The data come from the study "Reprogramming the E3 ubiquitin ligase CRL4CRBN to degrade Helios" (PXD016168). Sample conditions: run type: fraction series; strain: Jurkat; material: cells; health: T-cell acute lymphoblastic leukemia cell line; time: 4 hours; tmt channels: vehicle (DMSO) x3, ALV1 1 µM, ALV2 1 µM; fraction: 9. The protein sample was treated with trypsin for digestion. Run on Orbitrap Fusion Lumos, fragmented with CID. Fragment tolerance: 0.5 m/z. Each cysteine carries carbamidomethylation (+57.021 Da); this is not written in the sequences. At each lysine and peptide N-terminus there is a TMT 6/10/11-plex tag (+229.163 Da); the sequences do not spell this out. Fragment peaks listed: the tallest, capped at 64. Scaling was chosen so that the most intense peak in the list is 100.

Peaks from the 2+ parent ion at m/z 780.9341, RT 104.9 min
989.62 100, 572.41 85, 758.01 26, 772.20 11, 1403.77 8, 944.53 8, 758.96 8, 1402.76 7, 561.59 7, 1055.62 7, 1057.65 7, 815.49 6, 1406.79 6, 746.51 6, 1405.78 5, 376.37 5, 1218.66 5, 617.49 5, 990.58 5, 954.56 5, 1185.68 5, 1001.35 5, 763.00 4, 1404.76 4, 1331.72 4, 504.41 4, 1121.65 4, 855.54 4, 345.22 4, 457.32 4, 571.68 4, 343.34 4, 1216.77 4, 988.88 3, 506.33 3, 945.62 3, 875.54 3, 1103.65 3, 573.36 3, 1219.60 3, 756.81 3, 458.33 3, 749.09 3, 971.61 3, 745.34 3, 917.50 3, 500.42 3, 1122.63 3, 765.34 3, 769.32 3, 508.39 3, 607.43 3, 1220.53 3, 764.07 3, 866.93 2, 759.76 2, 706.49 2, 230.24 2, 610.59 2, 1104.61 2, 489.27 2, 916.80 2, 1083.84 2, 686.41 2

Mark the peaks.
b1: 343.34
b2: 457.32
y4-NH3: 489.27
y4: 506.33
b3: 572.41
b3 isotope: 573.36
y5: 607.43
y6: 706.49
p-H2O^2+: 772.20
b6: 855.54
y8-NH3: 875.54
b7: 954.56
y9-H2O: 971.61
y9: 989.62
y9 isotope: 990.58
b8: 1055.62
y11: 1218.66
y11 isotope: 1219.60

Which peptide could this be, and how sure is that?
LNDPSVVTPFSR
Reliability: 99%

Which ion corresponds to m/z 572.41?
You are looking at b3 at m/z 572.41, which corresponds to the first 3 residues (LND), charge 1+.

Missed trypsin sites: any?
No missed sites.

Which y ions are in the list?
y4, y5, y6, y9 and y11.